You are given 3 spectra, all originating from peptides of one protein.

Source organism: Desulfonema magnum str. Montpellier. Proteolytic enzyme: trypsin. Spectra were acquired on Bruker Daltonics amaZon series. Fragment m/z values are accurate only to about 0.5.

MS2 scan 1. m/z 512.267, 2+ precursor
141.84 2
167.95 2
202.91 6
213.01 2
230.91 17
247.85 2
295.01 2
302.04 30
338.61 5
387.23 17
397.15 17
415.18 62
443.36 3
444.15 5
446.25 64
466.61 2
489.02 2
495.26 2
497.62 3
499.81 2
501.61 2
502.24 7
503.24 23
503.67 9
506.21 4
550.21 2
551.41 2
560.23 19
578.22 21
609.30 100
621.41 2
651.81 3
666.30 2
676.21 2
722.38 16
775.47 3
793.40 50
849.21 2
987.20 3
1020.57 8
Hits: {"TEAIYPSSR": "firm"}
Explained peaks: 213.01 is b2-H2O; 230.91 is b2; 302.04 is b3; 387.23 is a4; 397.15 is b4-H2O or y7++; 415.18 is b4; 446.25 is y4; 503.24 is parent-H2O++; 560.23 is b5-H2O; 578.22 is b5; 609.30 is y5; 722.38 is y6; 775.47 is y7-H2O; 793.40 is y7

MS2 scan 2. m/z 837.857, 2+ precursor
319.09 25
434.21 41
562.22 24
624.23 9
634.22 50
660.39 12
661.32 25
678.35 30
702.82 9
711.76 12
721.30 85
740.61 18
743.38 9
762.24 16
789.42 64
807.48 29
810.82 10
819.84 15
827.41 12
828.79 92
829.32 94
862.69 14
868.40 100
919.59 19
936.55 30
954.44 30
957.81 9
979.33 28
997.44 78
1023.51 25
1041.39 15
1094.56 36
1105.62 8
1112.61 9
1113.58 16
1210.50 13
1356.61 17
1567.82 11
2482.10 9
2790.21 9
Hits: {"SFTENVEFSAEDGSR": "firm"}
Explained peaks: 319.09 is y3; 434.21 is y4; 562.22 is b5-NH3; 634.22 is y6; 660.39 is b6-H2O; 661.32 is b6-NH3; 678.35 is b6; 711.76 is y13-H2O++; 721.30 is y7; 789.42 is b7-H2O; 807.48 is b7; 829.32 is parent-H2O++; 868.40 is y8; 936.55 is b8-H2O; 954.44 is b8; 997.44 is y9; 1023.51 is b9-H2O; 1041.39 is b9; 1094.56 is b10-H2O; 1112.61 is b10; 1210.50 is y11; 1356.61 is b12

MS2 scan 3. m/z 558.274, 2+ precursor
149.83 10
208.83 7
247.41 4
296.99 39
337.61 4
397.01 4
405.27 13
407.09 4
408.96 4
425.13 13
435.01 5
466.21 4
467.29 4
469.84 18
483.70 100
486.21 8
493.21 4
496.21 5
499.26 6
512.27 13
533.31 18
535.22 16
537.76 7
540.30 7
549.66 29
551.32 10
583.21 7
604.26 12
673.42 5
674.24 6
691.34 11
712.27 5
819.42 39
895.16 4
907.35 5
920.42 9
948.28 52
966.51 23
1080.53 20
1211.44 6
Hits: {"AHPVQASQFM": "firm"}
Explained peaks: 149.83 is y1; 208.83 is b2; 296.99 is y2; 405.27 is b4; 407.09 is y3-H2O; 425.13 is y3; 483.70 is b9++; 512.27 is y4; 533.31 is b5; 583.21 is y5; 604.26 is b6; 673.42 is b7-H2O; 674.24 is b7-NH3; 691.34 is b7; 819.42 is b8; 907.35 is y8; 948.28 is b9-H2O; 966.51 is b9

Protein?
2-isopropylmalate synthase (leuA, A0A975GL81).

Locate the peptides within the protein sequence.
SFTENVEFSAEDGSR (138-152), TEAIYPSSR (270-278), AHPVQASQFM (510-519).

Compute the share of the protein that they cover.
34 of its 519 residues (7%).